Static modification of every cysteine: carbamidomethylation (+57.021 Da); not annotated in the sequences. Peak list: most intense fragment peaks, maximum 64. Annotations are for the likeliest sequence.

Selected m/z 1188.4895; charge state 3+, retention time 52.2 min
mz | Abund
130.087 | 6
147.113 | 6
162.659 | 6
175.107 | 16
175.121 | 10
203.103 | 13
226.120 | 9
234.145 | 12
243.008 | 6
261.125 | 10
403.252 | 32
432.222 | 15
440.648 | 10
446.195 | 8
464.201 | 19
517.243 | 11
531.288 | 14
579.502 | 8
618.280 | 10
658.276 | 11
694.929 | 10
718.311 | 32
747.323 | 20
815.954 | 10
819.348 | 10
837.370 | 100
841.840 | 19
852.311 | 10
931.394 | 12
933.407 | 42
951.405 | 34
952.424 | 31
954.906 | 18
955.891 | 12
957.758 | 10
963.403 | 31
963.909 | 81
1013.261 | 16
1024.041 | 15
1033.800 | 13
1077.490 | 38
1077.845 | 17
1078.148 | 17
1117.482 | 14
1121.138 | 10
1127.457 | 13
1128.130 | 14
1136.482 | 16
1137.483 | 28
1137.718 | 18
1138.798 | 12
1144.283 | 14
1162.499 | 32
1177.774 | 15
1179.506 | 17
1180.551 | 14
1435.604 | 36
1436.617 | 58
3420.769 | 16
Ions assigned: 147.113 y1, 234.145 y2, 464.201 y4, 837.370 y7, 951.405 y8, 1136.482 y11, 963.403 y19^2, 446.195 b4, 517.243 b5, 618.280 b6, 747.323 b7, 933.407 b8, 130.087 y1-17, 819.348 y7-18, 954.906 y19-17^2, 963.909 y19^2 isotope, 1137.483 y11 isotope
Peptide call: GQPYATEWSDDESGNPFGGSETNGGANPFEDDSK selected as M+1, probability 0.65; alternatively GQPYATEWSDDESGNPFGGSETN[Deamidated]GGANPFEDDSK, probability 0.20
Protein match: Protein kinase C and casein kinase substrate in neurons protein 1 (PACSIN1, Q9BY11) | Position in protein: 353-386

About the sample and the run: Sample organism: Homo sapiens. The digestion used trypsin. Tandem mass spectra were obtained by HCD.